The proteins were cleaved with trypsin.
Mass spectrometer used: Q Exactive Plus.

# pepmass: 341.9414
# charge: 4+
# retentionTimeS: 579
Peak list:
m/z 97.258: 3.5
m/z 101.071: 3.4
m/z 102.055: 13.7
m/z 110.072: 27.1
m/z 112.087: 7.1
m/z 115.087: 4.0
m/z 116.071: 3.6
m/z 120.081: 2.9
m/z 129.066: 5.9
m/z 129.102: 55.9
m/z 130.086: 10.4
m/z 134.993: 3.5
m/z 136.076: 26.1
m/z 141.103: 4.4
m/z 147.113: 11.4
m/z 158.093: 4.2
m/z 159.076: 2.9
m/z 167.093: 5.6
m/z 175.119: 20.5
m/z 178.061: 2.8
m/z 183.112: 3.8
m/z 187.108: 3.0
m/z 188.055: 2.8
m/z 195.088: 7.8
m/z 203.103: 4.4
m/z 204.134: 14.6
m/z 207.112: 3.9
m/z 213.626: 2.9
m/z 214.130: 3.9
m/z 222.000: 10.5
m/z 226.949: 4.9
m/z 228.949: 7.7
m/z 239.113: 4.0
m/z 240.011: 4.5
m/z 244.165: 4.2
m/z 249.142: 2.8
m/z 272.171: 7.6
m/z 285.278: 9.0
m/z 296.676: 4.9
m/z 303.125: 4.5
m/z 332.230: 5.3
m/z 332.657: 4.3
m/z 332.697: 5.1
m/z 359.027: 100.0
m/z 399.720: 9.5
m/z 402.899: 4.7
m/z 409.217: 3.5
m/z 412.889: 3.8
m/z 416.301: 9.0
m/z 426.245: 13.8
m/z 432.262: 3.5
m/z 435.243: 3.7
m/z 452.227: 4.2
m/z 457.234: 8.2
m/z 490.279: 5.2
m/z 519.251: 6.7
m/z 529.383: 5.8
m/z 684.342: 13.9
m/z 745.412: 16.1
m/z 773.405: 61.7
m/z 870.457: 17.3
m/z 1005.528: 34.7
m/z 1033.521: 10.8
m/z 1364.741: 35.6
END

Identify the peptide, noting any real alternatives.
- AYRRPEPYKGK [99%]

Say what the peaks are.
773.405  b6
129.102  y1-18
1364.741  parent
1005.528  a8
136.076  immonium Y
870.457  b7
745.412  a6
204.134  y2
102.055  immonium E
147.113  y1
1033.521  b8
130.086  y1-17
112.087  immonium R-17
332.230  y3
296.676  y5^2+
207.112  a2
187.108  y2-17